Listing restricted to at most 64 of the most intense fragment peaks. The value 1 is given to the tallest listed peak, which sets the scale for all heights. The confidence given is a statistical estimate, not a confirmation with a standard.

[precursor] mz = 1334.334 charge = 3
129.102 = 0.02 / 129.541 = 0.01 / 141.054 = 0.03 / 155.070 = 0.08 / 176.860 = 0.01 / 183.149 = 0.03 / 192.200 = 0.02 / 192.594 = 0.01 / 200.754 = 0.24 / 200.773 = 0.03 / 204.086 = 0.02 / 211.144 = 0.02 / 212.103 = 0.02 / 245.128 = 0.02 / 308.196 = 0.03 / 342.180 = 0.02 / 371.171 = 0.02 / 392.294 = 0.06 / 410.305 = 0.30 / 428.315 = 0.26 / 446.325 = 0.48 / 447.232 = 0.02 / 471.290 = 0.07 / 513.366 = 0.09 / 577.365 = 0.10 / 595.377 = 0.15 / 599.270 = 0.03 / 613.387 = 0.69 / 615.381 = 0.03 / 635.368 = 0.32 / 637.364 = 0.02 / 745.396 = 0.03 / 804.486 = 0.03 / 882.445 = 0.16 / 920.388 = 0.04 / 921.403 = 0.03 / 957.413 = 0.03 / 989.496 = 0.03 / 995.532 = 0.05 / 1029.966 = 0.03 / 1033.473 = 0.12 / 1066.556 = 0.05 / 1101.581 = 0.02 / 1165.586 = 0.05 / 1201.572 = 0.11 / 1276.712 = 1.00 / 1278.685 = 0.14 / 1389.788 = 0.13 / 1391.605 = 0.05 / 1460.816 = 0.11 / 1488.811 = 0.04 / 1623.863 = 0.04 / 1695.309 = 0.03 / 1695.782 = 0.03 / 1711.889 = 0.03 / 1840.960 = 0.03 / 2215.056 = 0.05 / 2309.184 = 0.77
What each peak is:
471.290 y4
989.496 y9
1201.572 y11
1029.966 y19++
804.486 b8
1165.586 b11
1278.685 b12
1488.811 b14
129.102 y1-H2O
Putative peptide: VNAIVHGIVM(ox)DIPIPFPLPNADAC(cam)QTPDSGITC(cam)PLNK
Match confidence: 0.60
Precursor neutral mass: 3999.980 Da
Probable second peptide in the scan: ATGEPPLC(cam)MSYAIPIAIHNALNSAR/2 at m/z 1334.17, with y8 882.445, b9 957.413, y9 995.532, y13 1389.788, y14 1460.816, y21 2309.184

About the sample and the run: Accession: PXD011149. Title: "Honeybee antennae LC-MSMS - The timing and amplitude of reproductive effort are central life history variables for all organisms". This sample is of Apis mellifera origin. Proteins were cut into peptides with trypsin. The measurements were made on Q Exactive.